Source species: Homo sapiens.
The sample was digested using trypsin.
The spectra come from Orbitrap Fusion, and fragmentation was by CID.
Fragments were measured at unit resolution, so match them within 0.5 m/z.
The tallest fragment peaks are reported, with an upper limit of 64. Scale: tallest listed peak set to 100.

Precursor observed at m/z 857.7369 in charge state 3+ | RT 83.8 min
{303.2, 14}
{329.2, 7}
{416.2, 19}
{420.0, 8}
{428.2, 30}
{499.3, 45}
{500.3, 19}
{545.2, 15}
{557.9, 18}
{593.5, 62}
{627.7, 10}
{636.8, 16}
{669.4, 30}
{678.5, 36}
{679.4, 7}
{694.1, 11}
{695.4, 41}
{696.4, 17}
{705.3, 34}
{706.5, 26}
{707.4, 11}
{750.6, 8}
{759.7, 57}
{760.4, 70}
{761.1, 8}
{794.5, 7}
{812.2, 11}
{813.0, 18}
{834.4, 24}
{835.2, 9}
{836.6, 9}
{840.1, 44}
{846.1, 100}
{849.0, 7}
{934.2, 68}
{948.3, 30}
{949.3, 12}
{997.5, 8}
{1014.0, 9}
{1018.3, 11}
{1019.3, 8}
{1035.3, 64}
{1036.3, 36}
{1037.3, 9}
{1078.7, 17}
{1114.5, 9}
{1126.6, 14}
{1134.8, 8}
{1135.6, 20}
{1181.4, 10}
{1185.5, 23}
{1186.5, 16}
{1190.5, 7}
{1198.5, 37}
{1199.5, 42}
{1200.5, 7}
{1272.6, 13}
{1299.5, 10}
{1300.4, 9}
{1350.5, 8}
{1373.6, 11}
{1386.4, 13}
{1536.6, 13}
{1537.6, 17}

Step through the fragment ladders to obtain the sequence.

The precursor is at m/z 857.7369, its charge is 3+, and its neutral mass is 2570.189 Da.

The y series is read from the C-terminus and starts from water plus a proton (19.018):
y2 303.2: +284.2 = tentatively F + H, or H + M(+15.99), or Q + R, order unknown
y3 416.2: +113.0 = L/I
y4 545.2: +129.0 = E
y5 705.3: +160.1 = C(+57.02)
y6 834.4: +129.1 = E
y7 948.3: +113.9 = N
y8 1035.3: +87.0 = S
y9 1198.5: +163.2 = Y
y10 1299.5: +101.0 = T
y11 1386.4: +86.9 = S
Taking the last y ion from MH+ leaves 1184.8 = unidentified residues

Start at 1.007 (a proton) and follow the b series from the N-terminus:
b1 329.2: +328.2 = V with the terminal +229.16
b2 428.2: +99.0 = V
b3 499.3: +71.1 = A
b5 695.4: +196.1 = tentatively P + V, order unknown
b? 1114.5: +419.1 = unidentified residues
b? 1185.5: +71.0 = A
b? 1272.6: +87.1 = S
b? 1373.6: +101.0 = T
b? 1536.6: +163.0 = Y

These singly charged ions give only part of the sequence: [TMT6plex]-VVA[196.1][419.1]ASTYSNEC[Carbamidomethyl]EL[284.2]. Each L may be isoleucine.

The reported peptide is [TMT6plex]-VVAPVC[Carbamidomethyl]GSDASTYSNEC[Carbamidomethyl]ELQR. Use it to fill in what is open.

Gap 196.1 -> PV (196.121)
Gap 419.1 -> C[Carbamidomethyl]GSD (419.111)
Gap 284.2 -> QR (284.160)
Whole peptide: calculated 2570.194 Da, measured 2570.189.

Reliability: firm, 99%
Assigned peaks: 303.2 y(2)+, 329.2 b(1)+, 416.2 y(3)+, 428.2 b(2)+, 499.3 b(3)+, 500.3 b(3)+ iso1, 545.2 y(4)+, 557.9 b(9)++, 593.5 b(10)++, 627.7 b(11)-H2O++, 636.8 b(11)++, 678.5 b(12)-H2O++, 694.1 y(11)++, 695.4 b(5)+, 696.4 b(5)+ iso1, 705.3 y(5)+, 759.7 b(13)-H2O++, 812.2 b(14)++, 834.4 y(6)+, 835.2 y(6)+ iso1, 934.2 b(16)++, 948.3 y(7)+, 949.3 y(7)+ iso1, 1014.0 b(17)++, 1018.3 y(8)-NH3+, 1019.3 y(8)-NH3+ iso1, 1035.3 y(8)+, 1036.3 y(8)+ iso1, 1078.7 b(18)++, 1114.5 b(9)+, 1134.8 b(19)++, 1181.4 y(9)-NH3+, 1185.5 b(10)+, 1186.5 b(10)+ iso1, 1198.5 y(9)+, 1199.5 b(20)++, 1272.6 b(11)+, 1299.5 y(10)+, 1300.4 y(10)+ iso1, 1373.6 b(12)+, 1386.4 y(11)+, 1536.6 b(13)+